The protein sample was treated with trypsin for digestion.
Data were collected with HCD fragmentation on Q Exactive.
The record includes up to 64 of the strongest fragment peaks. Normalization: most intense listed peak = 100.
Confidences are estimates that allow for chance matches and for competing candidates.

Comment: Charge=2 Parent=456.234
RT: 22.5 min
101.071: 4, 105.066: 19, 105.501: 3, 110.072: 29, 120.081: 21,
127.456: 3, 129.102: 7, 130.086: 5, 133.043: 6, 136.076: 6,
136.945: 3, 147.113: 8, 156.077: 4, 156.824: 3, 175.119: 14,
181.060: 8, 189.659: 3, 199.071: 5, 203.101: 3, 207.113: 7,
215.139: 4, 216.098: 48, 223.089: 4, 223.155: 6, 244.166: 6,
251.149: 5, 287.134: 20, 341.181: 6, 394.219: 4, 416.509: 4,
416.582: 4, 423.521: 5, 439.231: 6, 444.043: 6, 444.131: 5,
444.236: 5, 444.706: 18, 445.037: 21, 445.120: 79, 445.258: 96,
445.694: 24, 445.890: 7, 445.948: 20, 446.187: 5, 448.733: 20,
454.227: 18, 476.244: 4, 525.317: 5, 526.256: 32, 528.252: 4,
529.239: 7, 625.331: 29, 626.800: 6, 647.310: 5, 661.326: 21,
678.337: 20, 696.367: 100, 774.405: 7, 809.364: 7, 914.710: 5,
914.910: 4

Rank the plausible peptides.
1. SQAVSYTR (confidence 98%)

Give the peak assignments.
696.367	y6
216.098	b2
625.331	y5
287.134	b3
175.119	y1
136.076	imm(Y)
439.231	y3
199.071	b2-NH3
101.071	imm(Q)